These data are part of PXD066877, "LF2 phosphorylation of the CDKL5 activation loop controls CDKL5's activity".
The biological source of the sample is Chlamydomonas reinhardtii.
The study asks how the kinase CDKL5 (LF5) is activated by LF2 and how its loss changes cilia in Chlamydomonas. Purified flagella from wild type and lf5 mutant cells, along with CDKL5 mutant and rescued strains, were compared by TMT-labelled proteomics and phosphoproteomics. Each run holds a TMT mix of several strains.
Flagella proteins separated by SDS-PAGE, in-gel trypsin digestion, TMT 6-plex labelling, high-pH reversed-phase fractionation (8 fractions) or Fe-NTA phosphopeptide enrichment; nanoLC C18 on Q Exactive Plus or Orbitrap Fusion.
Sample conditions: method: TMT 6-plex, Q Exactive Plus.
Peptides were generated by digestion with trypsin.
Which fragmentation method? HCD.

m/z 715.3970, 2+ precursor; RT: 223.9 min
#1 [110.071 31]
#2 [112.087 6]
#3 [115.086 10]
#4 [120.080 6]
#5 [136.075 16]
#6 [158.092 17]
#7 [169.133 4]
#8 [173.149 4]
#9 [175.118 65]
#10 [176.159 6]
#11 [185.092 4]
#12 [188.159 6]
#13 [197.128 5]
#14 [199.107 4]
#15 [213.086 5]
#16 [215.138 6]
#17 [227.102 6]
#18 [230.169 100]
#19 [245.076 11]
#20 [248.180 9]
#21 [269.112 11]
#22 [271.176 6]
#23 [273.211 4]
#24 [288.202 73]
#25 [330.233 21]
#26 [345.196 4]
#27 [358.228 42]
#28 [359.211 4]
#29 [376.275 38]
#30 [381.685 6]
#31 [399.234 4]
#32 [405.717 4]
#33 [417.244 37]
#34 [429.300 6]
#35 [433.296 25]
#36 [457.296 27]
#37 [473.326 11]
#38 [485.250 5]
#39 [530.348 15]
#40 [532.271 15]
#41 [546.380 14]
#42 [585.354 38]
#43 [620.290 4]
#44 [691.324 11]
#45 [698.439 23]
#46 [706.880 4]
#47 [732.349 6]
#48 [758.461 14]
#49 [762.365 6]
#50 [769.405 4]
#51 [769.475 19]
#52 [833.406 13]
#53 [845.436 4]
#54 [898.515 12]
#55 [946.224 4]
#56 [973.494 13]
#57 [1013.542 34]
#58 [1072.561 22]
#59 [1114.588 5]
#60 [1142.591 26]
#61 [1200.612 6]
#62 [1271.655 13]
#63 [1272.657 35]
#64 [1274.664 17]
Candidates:
#1 (+229.16)-QVQLAEN(+0.98)EIR: 99%
Modified residues: a TMT 6/10/11-plex tag on the N-terminus and deamidation on N7 | Chemical formula: C58[13C]4H105N16[15N]O21 | Theoretical neutral mass: 1428.7775 Da | Cleavages seen: 9 of 9 | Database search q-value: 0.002 | From protein: Serine/threonine-protein phosphatase (CHLRE_06g292550v5, Q9XGU3) | Taxon: Chlamydomonas reinhardtii | Measured neutral mass: 1428.779 Da | Order not shown by the fragments: none
Labelled peaks: 175.118 [y1+], 288.202 [y2+], 417.244 [y3+], 532.271 [y4+], 732.349 [y6+], 845.436 [y7+], 973.494 [y8+], 1072.561 [y9+], 358.228 [b1+], 457.296 [b2+], 585.354 [b3+], 698.439 [b4+], 769.475 [b5+], 898.515 [b6+], 1013.542 [b7+], 1142.591 [b8+], 158.092 [y1-NH3+], 271.176 [y2-NH3+], 399.234 [y3-H2O+], 330.233 [a1+], 429.300 [a2+], 1114.588 [a8+], 706.880 [prec-NH3++], 245.076 [internal EN(+0.98)], 112.087 [immonium R-NH3], 230.169 [intact tag]